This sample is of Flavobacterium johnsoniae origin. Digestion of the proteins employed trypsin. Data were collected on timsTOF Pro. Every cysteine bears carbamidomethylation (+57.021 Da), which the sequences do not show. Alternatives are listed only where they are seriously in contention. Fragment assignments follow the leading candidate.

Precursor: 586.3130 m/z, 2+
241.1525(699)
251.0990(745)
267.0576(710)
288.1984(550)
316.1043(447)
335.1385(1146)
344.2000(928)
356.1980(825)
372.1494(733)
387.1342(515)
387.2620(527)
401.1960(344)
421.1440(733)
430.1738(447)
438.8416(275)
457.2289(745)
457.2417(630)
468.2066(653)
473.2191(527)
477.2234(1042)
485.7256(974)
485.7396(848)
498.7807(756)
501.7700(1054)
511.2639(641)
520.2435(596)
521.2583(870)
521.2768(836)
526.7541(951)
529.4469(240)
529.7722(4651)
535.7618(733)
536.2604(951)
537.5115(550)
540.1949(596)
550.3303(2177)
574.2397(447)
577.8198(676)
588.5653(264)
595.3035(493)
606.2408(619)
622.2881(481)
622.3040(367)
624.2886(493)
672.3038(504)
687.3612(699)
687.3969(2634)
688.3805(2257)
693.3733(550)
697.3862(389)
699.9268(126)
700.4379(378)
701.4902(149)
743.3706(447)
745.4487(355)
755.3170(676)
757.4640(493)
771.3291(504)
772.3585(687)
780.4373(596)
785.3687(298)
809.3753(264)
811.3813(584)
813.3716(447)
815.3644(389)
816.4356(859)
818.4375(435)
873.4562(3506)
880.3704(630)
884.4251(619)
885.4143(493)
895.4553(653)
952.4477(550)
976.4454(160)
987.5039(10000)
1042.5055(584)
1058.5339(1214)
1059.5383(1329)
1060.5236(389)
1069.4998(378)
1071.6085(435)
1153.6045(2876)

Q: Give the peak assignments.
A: 288.1984 -> y2, 344.2000 -> y5++, 356.1980 -> b4, 372.1494 -> int(ANGE), 430.1738 -> int(EHY), 468.2066 -> b5-NH3, 485.7396 -> y8-NH3++, 521.2583 -> y9-NH3++, 529.7722 -> y9++, 550.3303 -> y4, 622.2881 -> b6, 687.3969 -> y5, 785.3687 -> b7, 816.4356 -> y6, 873.4562 -> y7, 884.4251 -> b8, 987.5039 -> y8, 1058.5339 -> y9, 1059.5383 -> y9 iso1

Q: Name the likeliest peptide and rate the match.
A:
  IANGEHYVIR (firm, 99%)

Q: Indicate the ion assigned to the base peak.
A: The ion y8 accounts for m/z 987.5039: the last 8 residues (NGEHYVIR), charge 1+.

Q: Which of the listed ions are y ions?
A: y2, y4, y5, y6, y7, y8 and y9.

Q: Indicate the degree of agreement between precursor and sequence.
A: Using the theoretical m/z of 586.3146, one obtains an error of -2.7 ppm.